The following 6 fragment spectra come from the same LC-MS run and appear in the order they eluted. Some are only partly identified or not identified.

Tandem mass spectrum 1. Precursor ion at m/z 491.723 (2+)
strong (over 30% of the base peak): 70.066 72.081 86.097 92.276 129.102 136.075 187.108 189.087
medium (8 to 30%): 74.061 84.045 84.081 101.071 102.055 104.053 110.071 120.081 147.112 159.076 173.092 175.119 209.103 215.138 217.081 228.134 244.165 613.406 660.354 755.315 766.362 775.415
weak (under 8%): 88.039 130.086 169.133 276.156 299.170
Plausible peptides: no confident match

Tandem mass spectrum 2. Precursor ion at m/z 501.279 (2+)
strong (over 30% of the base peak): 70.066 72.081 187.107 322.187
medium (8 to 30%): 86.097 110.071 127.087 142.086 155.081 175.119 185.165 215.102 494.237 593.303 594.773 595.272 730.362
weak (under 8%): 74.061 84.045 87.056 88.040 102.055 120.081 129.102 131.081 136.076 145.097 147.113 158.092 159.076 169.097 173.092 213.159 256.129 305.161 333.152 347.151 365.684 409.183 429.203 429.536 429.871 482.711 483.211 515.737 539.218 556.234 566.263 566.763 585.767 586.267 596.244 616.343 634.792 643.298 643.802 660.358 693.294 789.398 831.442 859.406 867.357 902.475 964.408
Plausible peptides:
1) VLEGEDIVK | likely
Explained peaks:
147.113	y1
660.358	y6
789.398	y7
902.475	y8
213.159	b2
643.298	b6
129.102	y1-H2O
185.165	a2
72.081	immonium V
84.045	immonium E-H2O
86.097	immonium L/I
88.040	immonium D
102.055	immonium E
Likely interfering peptide: DVPGTGNEHVGDFR (3+, m/z 500.57): y1 175.119, b2 215.102, y2 322.187, y4 494.237, y5 593.303, y6 730.362, y7 859.406

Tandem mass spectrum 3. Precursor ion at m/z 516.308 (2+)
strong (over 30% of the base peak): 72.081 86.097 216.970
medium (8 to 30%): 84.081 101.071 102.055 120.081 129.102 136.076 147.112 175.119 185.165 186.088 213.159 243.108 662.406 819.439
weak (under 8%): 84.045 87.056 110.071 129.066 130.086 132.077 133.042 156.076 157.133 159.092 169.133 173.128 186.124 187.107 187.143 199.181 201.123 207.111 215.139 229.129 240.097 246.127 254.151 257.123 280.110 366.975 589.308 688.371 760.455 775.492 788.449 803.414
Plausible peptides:
1) AGGALTSTLLK | likely
Explained peaks:
147.112	y1
662.406	y6
775.492	y7
129.066	b2
186.088	b3
257.123	b4
129.102	y1-H2O
130.086	y1-NH3
101.071	a2
229.129	a4
84.081	immonium K-NH3
86.097	immonium L/I

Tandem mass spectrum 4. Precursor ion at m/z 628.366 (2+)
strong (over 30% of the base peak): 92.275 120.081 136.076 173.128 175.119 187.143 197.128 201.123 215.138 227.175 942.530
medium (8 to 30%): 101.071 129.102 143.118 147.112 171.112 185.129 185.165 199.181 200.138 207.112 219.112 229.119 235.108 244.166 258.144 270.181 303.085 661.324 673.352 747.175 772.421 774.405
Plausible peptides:
1) ITVGIVGGSDLPK | very likely
Monoisotopic mass: 1254.7184 Da; Matched intensity: 32%; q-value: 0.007
Explained peaks:
147.112	y1
244.166	y2
673.352	y7
772.421	y8
942.530	y10
215.138	b2
129.102	y1-H2O
197.128	b2-H2O
187.143	a2
258.144	internal TVG
270.181	internal VGI

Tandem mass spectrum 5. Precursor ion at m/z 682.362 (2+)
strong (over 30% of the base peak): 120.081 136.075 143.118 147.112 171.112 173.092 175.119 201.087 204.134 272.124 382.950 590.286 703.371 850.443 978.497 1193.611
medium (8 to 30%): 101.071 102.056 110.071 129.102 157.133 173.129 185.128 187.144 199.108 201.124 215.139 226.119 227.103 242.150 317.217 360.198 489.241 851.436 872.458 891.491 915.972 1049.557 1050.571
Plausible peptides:
1) AVGSGTGIQEFLGK | very likely
Monoisotopic mass: 1362.7143 Da; Matched intensity: 41%; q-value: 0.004
Explained peaks:
147.112	y1
204.134	y2
317.217	y3
891.491	y8
1049.557	y10
1193.611	y12
171.112	b2
129.102	y1-H2O
703.371	y6-H2O
143.118	a2
101.071	immonium Q
102.056	immonium E
120.081	immonium F
Likely interfering peptide: AEALQFLTEGQR (2+, m/z 681.85): y1 175.119, b2 201.087, b3 272.124, y3 360.198, y4 489.241, y5 590.286, y7 850.443, y8 978.497

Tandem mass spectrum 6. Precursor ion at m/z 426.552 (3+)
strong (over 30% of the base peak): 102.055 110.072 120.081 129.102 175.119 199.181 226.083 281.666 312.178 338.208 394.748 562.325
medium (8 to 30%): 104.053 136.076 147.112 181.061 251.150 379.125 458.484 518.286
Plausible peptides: none found

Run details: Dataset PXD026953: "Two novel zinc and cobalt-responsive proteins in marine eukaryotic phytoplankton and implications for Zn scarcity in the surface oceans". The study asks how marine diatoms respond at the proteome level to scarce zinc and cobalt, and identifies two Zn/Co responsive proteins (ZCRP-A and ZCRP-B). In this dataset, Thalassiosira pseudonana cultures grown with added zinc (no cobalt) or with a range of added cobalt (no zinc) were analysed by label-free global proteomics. Sample conditions: organism: Thalassiosira pseudonana; strain: CCMP1335; material: whole cells; treatment: zinc added (no cobalt); time: log phase; medium: EDTA-buffered trace metal seawater medium. Digestion protease: trypsin. The data come from Q Exactive.